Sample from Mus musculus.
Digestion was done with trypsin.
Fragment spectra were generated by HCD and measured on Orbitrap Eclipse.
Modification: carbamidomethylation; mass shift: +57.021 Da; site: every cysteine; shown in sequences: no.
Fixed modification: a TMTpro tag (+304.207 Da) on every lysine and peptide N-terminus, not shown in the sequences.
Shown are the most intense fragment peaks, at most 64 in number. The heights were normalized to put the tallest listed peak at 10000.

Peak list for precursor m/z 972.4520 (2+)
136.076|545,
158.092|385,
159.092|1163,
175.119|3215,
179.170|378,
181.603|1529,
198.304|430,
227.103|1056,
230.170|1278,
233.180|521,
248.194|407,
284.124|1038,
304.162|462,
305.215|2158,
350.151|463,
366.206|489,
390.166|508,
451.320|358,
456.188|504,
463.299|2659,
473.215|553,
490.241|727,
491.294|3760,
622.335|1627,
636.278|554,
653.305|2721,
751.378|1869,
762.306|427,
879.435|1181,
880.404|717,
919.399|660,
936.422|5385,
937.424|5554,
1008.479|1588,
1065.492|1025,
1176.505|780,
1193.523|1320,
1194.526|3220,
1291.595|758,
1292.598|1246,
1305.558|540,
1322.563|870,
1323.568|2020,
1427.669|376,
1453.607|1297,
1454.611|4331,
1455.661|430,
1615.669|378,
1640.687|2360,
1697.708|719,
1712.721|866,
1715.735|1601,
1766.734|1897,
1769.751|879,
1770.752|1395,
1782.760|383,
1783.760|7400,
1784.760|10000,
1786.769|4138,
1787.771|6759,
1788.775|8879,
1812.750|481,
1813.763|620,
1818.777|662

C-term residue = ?
It is arginine (R).

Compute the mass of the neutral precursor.
Subtract 1.00728 from the m/z and multiply the result by 2: 1942.889 Da.

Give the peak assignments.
{"immonium Y": 136.076, "y1-NH3": 158.092, "immonium W": 159.092, "y1": 175.119, "internal EGP": 284.124, "y2": 304.162, "tag ion": 305.215, "internal PEY": 390.166, "a1": 463.299, "y3-NH3": 473.215, "y3": 490.241, "b1": 491.294, "b2": 622.335, "y4-NH3": 636.278, "y4": 653.305, "b3": 751.378, "b4": 879.435, "y7-NH3": 919.399, "y7": 936.422, "y7 13C": 937.424, "b5": 1008.479, "b6": 1065.492, "y9-NH3": 1176.505, "y9": 1193.523, "b8": 1291.595, "y10": 1322.563, "y11": 1453.607}

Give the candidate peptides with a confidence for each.
WMEQEGPEYWER
Reliability: firm, 99%

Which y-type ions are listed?
y1, y2, y3, y4, y7, y9, y10 and y11.

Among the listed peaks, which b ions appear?
b1, b2, b3, b4, b5, b6 and b8.

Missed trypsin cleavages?
Missed sites: 0.

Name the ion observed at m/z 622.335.
m/z 622.335 corresponds to b2, i.e. the first 2 residues (WM), charge 1+.